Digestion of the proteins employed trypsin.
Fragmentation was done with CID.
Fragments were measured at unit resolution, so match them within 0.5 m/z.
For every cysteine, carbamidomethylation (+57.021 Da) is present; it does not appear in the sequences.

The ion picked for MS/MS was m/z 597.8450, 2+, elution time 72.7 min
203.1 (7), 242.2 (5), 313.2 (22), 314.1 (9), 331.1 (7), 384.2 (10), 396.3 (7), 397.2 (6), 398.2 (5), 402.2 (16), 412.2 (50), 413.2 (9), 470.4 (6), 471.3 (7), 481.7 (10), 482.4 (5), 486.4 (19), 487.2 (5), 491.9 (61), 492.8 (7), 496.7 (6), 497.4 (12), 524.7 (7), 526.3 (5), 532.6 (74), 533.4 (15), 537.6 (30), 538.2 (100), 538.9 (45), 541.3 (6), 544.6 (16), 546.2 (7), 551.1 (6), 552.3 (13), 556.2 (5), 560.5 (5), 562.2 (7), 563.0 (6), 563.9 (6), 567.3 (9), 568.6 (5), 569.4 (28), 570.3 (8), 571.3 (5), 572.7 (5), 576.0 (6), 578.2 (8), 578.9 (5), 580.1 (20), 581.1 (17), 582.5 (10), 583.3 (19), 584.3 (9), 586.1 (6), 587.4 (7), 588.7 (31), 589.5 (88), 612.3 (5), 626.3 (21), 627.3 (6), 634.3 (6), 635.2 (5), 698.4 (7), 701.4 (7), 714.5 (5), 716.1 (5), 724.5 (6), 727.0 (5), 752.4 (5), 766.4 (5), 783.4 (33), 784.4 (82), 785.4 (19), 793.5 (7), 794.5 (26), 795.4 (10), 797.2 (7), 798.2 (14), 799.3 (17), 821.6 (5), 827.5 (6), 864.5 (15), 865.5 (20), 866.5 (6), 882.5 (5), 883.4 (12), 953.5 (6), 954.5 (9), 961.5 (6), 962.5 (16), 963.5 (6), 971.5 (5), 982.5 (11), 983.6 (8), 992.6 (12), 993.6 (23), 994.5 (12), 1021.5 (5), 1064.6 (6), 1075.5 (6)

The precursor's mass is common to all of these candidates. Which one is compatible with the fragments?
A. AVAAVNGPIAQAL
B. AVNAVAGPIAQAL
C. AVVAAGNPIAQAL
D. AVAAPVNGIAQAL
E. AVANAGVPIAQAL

A, i.e. AVAAVNGPIAQAL.

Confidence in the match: 0.99
Peak identities: 203.1 [y2 +AL], 331.1 [y3 +Q], 402.2 [y4 +A], 612.3 [y6 +PI], 783.4 [y8 +NG], 882.5 [y9 +V], 953.5 [y10 +A], 242.2 [b3 +AVA], 313.2 [b4 +A], 412.2 [b5 +V], 526.3 [b6 +N], 583.3 [b7 +G], 793.5 [b9 +PI], 864.5 [b10 +A], 992.6 [b11 +Q], 766.4 [y8-17], 865.5 [y9-17], 384.2 [a5 or y4-18], 588.7 [prec-18^2+], 413.2 [b5 iso1], 584.3 [b7 iso1], 866.5 [y9-17 iso1]